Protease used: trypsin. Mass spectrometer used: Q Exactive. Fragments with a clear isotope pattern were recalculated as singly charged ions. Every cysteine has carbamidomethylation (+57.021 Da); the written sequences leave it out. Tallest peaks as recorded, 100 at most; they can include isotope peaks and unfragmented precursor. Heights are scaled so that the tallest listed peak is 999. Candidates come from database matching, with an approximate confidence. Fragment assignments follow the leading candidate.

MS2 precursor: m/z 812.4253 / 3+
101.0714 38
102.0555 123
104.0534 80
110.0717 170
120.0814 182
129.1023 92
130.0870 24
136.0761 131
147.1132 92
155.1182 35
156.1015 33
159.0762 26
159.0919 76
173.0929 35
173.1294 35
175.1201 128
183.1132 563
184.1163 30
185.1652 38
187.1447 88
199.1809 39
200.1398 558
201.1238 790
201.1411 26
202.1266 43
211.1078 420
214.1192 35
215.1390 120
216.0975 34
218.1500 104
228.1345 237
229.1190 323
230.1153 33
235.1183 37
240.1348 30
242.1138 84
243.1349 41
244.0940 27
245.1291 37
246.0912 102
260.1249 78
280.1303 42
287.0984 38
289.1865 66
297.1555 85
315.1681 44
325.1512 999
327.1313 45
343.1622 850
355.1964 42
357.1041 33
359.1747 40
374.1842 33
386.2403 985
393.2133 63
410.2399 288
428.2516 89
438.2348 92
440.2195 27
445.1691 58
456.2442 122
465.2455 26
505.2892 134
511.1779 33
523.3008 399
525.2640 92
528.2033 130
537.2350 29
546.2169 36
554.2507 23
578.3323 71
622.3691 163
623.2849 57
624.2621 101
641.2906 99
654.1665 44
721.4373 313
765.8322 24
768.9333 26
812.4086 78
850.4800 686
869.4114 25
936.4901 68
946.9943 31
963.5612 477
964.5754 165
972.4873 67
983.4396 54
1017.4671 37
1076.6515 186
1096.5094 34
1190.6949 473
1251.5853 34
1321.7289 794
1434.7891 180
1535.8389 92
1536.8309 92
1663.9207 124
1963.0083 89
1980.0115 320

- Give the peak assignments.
  147.1132 is y1, 218.1500 is y2, 289.1865 is y3, 386.2403 is y4, 523.3008 is y5, 622.3691 is y6, 721.4373 is y7, 850.4800 is y8, 963.5612 is y9, 1076.6515 is y10, 1190.6949 is y11, 1321.7289 is y12, 1663.9207 is y16, 946.9943 is y18++, 1980.0115 is y19, 229.1190 is b2, 343.1622 is b3, 456.2442 is b4, 129.1023 is y1-H2O, 130.0870 is y1-NH3, 200.1398 is y2-H2O, 1963.0083 is y19-NH3, 211.1078 is b2-H2O, 325.1512 is b3-H2O, 438.2348 is b4-H2O, 525.2640 is b5-H2O, 983.4396 is b10-H2O, 102.0555 is a1, 201.1238 is a2, 315.1681 is a3, 428.2516 is a4, 173.0929 is int. AT, 187.1447 is int. TI-CO, 214.1192 is int. VN, 215.1390 is int. TI, 228.1345 is int. NI, 230.1153 is int. GAT, 235.1183 is int. HP, 240.1348 is int. PAA, 243.1349 is int. LE, 244.0940 is int. DGA, 246.0912 is int. MN, 287.0984 is int. NDG, 359.1747 is int. IMN, 465.2455 is int. EVVH, 104.0534 is immonium M, 110.0717 is immonium H, 201.1411 is y2-H2O isotope, 202.1266 is a2 isotope

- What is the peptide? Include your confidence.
  EVNISNDGATIMNLLEVVHPAAK
Est. probability: 0.99

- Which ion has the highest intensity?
  m/z 325.1512 is assigned as b3-H2O, that is, the first 3 residues (EVN), charge 1+ after loss of water.